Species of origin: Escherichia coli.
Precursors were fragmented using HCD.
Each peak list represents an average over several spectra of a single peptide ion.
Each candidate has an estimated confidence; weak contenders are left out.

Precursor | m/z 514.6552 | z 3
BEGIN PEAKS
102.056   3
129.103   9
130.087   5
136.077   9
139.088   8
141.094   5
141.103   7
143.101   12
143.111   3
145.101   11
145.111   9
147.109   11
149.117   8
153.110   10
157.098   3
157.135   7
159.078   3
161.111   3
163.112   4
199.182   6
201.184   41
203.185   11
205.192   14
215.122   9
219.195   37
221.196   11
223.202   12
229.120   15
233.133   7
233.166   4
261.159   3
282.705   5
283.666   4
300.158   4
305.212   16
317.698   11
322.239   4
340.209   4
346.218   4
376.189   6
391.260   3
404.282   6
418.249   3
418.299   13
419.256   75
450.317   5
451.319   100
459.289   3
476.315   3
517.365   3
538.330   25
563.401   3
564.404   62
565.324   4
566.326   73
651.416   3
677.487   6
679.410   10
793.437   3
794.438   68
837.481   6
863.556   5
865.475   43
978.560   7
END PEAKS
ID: (+304.21)-NFIDAIIK(+304.21)
Confidence: 0.99
Intensity explained: 60%
Protein: Trigger factor (tig, P0A850)
Species: Escherichia coli
Residues the ladder does not order: none
Peak identities: 229.12 is internal ID, 233.17 is internal FI-CO, 261.16 is internal FI, 282.71 is y2++, 300.16 is internal IDA, 305.21 is whole tag, 376.19 is internal FID, 391.26 is a1, 419.26 is b1, 451.32 is y1, 538.33 is a2, 564.40 is y2, 566.33 is b2, 651.42 is a3, 677.49 is y3, 679.41 is b3, 794.44 is b4, 837.48 is a5, 863.56 is y5, 865.48 is b5, 978.56 is b6